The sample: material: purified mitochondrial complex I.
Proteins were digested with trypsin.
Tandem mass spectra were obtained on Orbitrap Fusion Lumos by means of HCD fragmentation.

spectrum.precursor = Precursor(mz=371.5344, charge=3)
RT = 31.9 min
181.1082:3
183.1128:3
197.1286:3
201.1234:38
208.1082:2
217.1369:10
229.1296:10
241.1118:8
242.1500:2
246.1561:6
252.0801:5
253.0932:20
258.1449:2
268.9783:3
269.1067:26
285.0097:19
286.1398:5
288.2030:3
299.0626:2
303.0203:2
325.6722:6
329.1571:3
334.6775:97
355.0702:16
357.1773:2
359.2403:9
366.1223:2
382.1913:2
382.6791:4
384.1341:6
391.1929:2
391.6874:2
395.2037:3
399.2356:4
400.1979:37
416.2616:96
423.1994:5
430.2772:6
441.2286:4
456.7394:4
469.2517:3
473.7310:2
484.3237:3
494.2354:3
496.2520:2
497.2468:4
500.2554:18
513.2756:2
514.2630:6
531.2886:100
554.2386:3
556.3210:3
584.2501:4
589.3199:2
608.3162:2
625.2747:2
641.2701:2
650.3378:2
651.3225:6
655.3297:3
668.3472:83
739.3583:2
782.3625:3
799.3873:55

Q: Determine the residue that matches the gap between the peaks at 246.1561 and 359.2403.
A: The peaks are 113.0842 apart, matching leucine or isoleucine (L/I) with residue mass 113.0841.

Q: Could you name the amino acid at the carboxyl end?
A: R, arginine.

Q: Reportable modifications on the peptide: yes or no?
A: No modifications to list.

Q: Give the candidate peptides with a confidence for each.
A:
#1 LSLMHDGLAR	99%

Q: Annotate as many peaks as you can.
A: 246.16: y2; 359.24: y3; 416.26: y4; 531.29: y5; 668.35: y6; 334.68: y6²⁺; 799.39: y7; 400.20: y7²⁺; 456.74: y8²⁺; 500.26: y9²⁺; 201.12: b2; 229.13: y2-NH3; 399.24: y4-NH3; 513.28: y5-H2O; 514.26: y5-NH3; 650.34: y6-H2O; 651.32: y6-NH3; 325.67: y6-H2O²⁺; 782.36: y7-NH3; 391.19: y7-H2O²⁺; 391.69: y7-NH3²⁺; 183.11: b2-H2O; 241.11: internal-MH-CO; 242.15: internal-GLA; 253.09: internal-HD; 269.11: internal-MH; 286.14: internal-DGL; 357.18: internal-DGLA; 382.19: internal-LMH; 384.13: internal-MHD; 423.20: internal-HDGL

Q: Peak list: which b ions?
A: b2.

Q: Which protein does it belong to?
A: 40S ribosomal protein S12 (CTHT_0070080, G0SHH9, Chaetomium thermophilum), residues 36 to 45.

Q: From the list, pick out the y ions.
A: y2, y3, y4, y5, y6, y7, y8 and y9.

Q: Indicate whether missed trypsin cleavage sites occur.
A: Missed cleavages: none.